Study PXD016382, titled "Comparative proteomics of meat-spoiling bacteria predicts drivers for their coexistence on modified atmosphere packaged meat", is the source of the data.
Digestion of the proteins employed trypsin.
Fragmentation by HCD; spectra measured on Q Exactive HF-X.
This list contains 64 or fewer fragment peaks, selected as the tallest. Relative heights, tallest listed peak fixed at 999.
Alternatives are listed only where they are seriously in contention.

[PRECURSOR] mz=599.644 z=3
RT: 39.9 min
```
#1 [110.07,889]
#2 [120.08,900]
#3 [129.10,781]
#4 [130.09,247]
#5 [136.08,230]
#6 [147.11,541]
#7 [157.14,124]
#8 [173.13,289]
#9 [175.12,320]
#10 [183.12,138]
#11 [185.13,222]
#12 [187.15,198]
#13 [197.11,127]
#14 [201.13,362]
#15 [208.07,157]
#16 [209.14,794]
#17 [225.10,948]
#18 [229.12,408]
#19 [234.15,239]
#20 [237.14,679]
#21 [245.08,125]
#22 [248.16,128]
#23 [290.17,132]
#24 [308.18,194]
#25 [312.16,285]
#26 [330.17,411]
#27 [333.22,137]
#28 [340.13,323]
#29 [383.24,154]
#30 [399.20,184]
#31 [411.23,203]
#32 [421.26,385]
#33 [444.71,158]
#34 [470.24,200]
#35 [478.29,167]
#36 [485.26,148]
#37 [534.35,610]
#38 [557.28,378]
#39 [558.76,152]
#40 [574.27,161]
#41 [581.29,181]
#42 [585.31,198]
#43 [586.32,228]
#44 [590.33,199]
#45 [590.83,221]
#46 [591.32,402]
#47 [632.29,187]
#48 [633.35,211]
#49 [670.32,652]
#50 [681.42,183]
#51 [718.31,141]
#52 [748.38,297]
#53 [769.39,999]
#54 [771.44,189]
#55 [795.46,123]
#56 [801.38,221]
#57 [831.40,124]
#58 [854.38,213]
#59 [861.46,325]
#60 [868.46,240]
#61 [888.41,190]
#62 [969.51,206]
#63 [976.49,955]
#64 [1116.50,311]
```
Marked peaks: 110.07 = H immonium, 120.08 = F immonium, 129.10 = y1-H2O, 130.09 = y1-NH3, 147.11 = y1, 209.14 = a2, 234.15 = y2, 237.14 = b2, 290.17 = b3-H2O, 308.18 = b3, 333.22 = y3, 421.26 = b4, 444.71 = y8^2, 534.35 = b5, 558.76 = y11^2, 585.31 = y5, 632.29 = y12^2, 681.42 = b6, 795.46 = b8, 801.38 = y7, 888.41 = y8, 1116.50 = y11
Call: HVALLFGGNSSEHDVSK
Estimated confidence: very high, 99%
Modified residues: none
Elemental formula: C78H121N23O26
Theoretical neutral mass: 1795.8853 Da
Intensity explained: 40%
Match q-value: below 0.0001
Neutral mass: 1795.910 Da